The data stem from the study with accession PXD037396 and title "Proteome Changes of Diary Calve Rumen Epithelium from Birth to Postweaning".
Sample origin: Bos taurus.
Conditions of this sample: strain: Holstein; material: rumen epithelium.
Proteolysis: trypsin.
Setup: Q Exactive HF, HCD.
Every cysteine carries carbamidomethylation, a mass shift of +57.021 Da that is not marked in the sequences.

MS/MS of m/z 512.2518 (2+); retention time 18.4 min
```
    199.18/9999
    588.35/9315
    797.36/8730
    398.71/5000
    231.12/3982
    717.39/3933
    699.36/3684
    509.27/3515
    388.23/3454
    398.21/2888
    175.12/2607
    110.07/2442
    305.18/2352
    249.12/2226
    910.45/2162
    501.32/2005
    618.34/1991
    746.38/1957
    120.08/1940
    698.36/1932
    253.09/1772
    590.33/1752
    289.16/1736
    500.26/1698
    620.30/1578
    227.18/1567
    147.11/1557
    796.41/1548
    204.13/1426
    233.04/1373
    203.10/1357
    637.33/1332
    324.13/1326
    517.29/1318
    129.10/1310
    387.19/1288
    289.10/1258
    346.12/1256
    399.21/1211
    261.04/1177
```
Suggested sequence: EFETLQEK
How sure: good
Modified residues: none; Chemical formula: C45H70N10O17; Error: -2.9 ppm; Share of listed intensity explained: 13%; Cleavages seen: 4 of 7; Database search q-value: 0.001; Protein: Laminin subunit alpha-3 (LAMA3, A0AAA9RWY8); Protein's organism: Bos taurus; Precursor neutral mass: 1022.489 Da
Peak annotations: a2 = 249.12, y5 = 618.34, immonium F = 120.08, b5 = 620.30, y1 = 147.11, y4 = 517.29, y1-H2O = 129.10, y3-NH3 = 387.19